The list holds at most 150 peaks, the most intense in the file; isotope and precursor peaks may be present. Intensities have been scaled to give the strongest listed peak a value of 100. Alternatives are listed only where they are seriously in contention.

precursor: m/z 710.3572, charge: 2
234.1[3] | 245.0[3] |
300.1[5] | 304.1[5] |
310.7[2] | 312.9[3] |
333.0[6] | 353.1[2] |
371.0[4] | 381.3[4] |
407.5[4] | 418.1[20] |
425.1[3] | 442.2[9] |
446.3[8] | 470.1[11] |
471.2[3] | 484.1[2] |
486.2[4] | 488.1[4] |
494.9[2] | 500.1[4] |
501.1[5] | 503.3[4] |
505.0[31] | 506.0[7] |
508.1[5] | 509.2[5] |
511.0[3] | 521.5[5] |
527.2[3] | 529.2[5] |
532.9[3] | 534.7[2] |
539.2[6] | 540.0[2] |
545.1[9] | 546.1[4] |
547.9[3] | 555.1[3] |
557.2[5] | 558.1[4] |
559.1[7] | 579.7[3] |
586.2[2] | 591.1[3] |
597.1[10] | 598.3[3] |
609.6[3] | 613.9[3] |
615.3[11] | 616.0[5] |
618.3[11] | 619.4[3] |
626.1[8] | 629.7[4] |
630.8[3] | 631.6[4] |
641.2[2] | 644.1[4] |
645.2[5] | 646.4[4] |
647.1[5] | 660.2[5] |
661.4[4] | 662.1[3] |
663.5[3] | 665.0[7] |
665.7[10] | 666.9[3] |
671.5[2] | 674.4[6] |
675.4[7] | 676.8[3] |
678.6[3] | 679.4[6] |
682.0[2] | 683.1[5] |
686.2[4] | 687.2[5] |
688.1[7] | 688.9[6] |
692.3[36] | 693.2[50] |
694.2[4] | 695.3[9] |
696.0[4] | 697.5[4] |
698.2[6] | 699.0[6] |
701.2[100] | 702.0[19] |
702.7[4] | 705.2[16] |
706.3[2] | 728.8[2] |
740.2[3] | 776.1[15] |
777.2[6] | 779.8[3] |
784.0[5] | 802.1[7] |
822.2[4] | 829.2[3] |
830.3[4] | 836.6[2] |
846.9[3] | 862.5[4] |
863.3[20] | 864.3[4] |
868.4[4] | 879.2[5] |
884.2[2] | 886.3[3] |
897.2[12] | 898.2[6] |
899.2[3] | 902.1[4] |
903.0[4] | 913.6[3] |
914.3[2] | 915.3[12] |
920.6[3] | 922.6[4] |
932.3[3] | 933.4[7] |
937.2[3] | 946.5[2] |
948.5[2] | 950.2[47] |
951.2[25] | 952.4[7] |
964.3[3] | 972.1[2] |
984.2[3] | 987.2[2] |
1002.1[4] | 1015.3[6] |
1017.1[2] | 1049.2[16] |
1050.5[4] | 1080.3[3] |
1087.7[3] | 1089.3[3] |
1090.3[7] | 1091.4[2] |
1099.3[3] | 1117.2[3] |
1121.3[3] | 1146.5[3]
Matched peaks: 304.1 = y2 +ER, 418.1 = y3 +N, 505.0 = y4 +S, 705.2 = y6 +SI, 776.1 = y7 +A, 863.3 = y8 +S, 950.2 = y9 +S, 1049.2 = y10 +V, 371.0 = b4, 470.1 = b5 +V, 557.2 = b6 +S, 644.1 = b7 +S, 802.1 = b9 +AS, 915.3 = b10 +I, 539.2 = b6-H2O, 897.2 = b10-H2O, 442.2 = a5, 618.3 = y5 or y12^2, 701.2 = precursor-H2O^2, 471.2 = b5+i, 506.0 = y4+i, 540.0 = b6-H2O+i, 706.3 = y6+i, 777.2 = y7+i, 864.3 = y8+i, 898.2 = b10-H2O+i, 951.2 = y9+i
What it could be:
1. LADAVSSASISNER 0.99
Monoisotopic mass: 1418.7001 Da; Matched intensity: 41%; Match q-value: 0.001; Protein match: Ferredoxin--nitrite reductase, chloroplastic (KP509_19G051000, A0A8T2SM98); Species: Ceratopteris richardii; Peptide ends: one end was not made by the enzyme

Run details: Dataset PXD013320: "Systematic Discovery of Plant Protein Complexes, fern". Sample: Ceratopteris richardii. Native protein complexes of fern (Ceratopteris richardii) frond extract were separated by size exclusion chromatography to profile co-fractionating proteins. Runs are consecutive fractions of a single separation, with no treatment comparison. Enzyme used for proteolysis: trypsin. The mass spectrometer was Orbitrap Fusion. Fragment tolerance: 0.5 m/z.